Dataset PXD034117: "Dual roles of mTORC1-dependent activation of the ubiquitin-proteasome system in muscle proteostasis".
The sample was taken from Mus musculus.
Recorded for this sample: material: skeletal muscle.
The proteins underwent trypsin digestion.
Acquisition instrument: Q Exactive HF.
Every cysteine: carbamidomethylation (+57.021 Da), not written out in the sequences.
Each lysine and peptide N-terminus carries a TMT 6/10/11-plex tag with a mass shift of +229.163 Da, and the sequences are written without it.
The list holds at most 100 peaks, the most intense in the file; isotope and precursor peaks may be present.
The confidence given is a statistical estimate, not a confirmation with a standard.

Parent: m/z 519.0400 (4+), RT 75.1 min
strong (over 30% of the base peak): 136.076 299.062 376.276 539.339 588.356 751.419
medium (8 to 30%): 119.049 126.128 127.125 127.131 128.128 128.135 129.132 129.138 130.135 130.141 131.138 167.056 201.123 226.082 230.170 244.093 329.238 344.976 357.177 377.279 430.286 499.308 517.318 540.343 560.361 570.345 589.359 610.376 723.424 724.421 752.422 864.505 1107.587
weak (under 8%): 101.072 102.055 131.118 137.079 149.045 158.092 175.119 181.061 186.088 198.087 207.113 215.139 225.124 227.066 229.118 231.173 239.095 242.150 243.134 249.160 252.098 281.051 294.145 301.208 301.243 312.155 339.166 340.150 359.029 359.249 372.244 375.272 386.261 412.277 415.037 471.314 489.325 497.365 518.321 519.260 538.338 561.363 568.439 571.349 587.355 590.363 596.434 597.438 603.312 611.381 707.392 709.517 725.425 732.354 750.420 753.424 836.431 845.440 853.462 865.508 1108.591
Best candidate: VTSAYLQDIENAYK
Estimated confidence: 0.99
Modifications: only the fixed ones | Mass error: +5.5 ppm | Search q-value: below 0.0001 | Source protein: NADH dehydrogenase [ubiquinone] 1 alpha subcomplex subunit 10, mitochondrial (Ndufa10, Q99LC3) | Measured neutral mass: 2072.131 Da | Order taken from the database: Q7-D8, E10-N11
Peak labels:
imm. Q	101.072
imm. E	102.055
reporter	126.128
reporter	127.125
reporter	127.131
reporter	128.128
reporter	128.135
reporter	129.132
reporter	129.138
reporter	130.135
reporter	130.141
reporter	131.138
imm. Y	136.076
imm. Y M+1	137.079
NA-CO internal	158.092
NA internal	186.088
DI-CO internal	201.123
IE-CO internal	215.139
IE-H2O internal	225.124
DI internal	229.118
cleaved tag	230.170
cleaved tag M+1	231.173
LQ internal	242.150
IE internal	243.134
QD internal	244.093
a1	301.243
b1	329.238
LQD internal	357.177
y1-NH3	359.249
y1	376.276
y1 M+1	377.279
b2-H2O	412.277
b2	430.286
a3	489.325
b3-H2O	499.308
b3	517.318
b3 M+1	518.321
y2	539.339
y2 M+1	540.343
a4	560.361
a4 M+1	561.363
b4-H2O	570.345
b4-H2O M+1	571.349
b4	588.356
b4 M+1	589.359
b4 M+2	590.363
y3	610.376
y3 M+1	611.381
y4-NH3	707.392
a5	723.424
a5 M+1	724.421
a5 M+2	725.425
b5	751.419
b5 M+1	752.422
b5 M+2	753.424
y5-NH3	836.431
y5	853.462
b6	864.505
b6 M+1	865.508
b8	1107.587
b8 M+1	1108.591